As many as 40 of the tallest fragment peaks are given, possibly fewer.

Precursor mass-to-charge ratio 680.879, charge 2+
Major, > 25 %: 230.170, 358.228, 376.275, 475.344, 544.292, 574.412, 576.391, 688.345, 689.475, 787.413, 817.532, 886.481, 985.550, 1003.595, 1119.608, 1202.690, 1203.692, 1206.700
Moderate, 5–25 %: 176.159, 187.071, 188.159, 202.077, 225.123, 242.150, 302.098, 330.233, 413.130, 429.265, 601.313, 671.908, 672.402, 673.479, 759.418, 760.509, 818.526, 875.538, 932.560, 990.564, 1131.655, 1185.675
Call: IQEDGEITVK(tmt), probability 0.99
PTMs: a TMT 6/10/11-plex tag on K10 | Calculated monoisotopic mass: 1359.7449 Da | Explained intensity: 38% | Backbone bonds with an ion: 7 of 9
Fragment ions:
m/z 225.123: b2-NH3
m/z 230.170: intact tag
m/z 242.150: b2
m/z 302.098: int(EDG)
m/z 376.275: y1
m/z 429.265: y6-H2O^2
m/z 475.344: y2
m/z 576.391: y3
m/z 689.475: y4
m/z 875.538: y6
m/z 990.564: y7
m/z 1119.608: y8

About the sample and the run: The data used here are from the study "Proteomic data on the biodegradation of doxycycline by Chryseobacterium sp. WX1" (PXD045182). The sample analysed here came from Chryseobacterium sp. P567. Cells lysed in 8 M urea/1% SDS with sonication, BCA quantified, reduced, alkylated, digested; peptides TMT-labelled, pooled, fractionated by high-pH C18 UPLC; fractions analysed on Orbitrap Exploris 480. Enzyme: trypsin. Which instrument and fragmentation? Orbitrap Exploris 480 and HCD.